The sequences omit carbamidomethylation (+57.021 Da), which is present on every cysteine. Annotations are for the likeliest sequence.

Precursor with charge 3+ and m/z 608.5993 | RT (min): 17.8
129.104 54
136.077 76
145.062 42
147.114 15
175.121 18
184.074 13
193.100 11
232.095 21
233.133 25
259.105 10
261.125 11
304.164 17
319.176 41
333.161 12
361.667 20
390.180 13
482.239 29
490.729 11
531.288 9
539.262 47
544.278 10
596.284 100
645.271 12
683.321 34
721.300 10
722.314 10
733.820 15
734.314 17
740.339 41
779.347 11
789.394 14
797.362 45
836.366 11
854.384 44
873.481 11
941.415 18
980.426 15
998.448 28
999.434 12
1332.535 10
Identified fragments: {"596.284": "y6+", "136.077": "Imm-Y", "539.262": "y5+", "797.362": "y9+", "854.384": "y10+", "145.062": "b2+", "319.176": "y3+", "740.339": "y8+", "683.321": "y7+", "482.239": "y4+", "998.448": "y12+", "232.095": "b3+", "361.667": "y8-H2O++", "941.415": "y11+", "175.121": "y1+", "980.426": "y12-H2O+", "390.180": "y9-H2O++", "645.271": "b8-H2O+", "333.161": "y7-H2O++", "261.125": "internal PY", "836.366": "y10-H2O+", "779.347": "y9-H2O+", "259.105": "internal GSGG"}
Candidate: SGSPYGGGYGSGGGSGGYGSR (99%)
Modified residues: none; Theoretical neutral mass: 1822.7507 Da; Bond coverage: 13 of 20; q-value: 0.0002; Protein match: Heterogeneous nuclear ribonucleoprotein A3 (HNRNPA3, P51991); Protein positions: 356-376; Protein's organism: Homo sapiens; Termini: one end was not made by the enzyme; Stretches of unproven order: S1-G2, P4-Y9, G19-S20

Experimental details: Organism of origin: Homo sapiens. Sample conditions: strain: HK-2; material: cells. The proteins were cleaved with trypsin. MS2 spectra: HCD, acquired on Q Exactive.